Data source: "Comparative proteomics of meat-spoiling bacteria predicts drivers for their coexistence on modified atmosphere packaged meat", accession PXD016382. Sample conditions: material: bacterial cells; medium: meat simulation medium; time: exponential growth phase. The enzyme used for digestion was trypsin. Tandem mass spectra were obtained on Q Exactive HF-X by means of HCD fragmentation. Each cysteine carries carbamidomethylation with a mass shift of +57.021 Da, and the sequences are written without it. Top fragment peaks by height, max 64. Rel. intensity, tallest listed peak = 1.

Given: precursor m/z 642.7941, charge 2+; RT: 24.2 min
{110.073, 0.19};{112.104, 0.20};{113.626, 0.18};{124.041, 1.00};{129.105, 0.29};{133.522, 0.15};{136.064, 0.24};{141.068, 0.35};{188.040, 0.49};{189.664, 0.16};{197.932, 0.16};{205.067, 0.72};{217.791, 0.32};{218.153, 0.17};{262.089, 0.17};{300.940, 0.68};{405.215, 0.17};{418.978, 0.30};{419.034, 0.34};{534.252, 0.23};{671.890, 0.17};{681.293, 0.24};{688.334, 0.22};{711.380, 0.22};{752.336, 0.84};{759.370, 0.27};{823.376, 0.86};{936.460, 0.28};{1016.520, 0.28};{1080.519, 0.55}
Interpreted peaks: 405.215 y4, 534.252 y5 +E, 681.293 y6 +M[+15.9949], 752.336 y7 +A, 823.376 y8 +A, 936.460 y9 +L, 1080.519 y11 +GS, 205.067 b2 +GM[+15.9949], 262.089 b3 +G, 129.105 y1-H2O, 688.334 y7-CH4SO, 759.370 y8-CH4SO, 1016.520 y11-CH4SO, 141.068 b2-CH4SO
Likeliest peptide: GM[+15.9949]GSLAAM[+15.9949]ENGSK
Certainty: very strong, 99%
Chemical formula: C49H85N15O21S2; Theoretical neutral mass: 1283.5486 Da; Precursor mass error: +19.5 ppm; Backbone bonds with an ion: 8 of 12; Organism: Brochothrix thermosphacta; Neutral mass: 1283.574 Da